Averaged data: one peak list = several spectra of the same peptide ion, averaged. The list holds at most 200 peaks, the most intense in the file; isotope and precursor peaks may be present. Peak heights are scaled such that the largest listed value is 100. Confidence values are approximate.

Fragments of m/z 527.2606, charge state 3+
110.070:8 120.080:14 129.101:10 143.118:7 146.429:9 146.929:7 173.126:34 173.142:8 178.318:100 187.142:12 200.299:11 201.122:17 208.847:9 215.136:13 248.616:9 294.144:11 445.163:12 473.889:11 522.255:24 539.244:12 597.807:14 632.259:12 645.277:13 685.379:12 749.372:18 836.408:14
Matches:
1. TVWEEVSGGLDIM(ox)K | 90%
Calculated monoisotopic mass: 1578.7600 Da; Share of listed intensity explained: 39%; Bond coverage: 6 of 13; Taxon: Escherichia coli
Peak assignments:
- a2, 173.126
- y4, 522.255
- y7, 749.372
- b2, 201.122
- y8, 836.408
- b5, 645.277
- internal-WEE, 445.163
- y7-CH4SO, 685.379
- y2, 294.144
- y1-H2O, 129.101

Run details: organism=Escherichia coli. Fragmentation mode: HCD.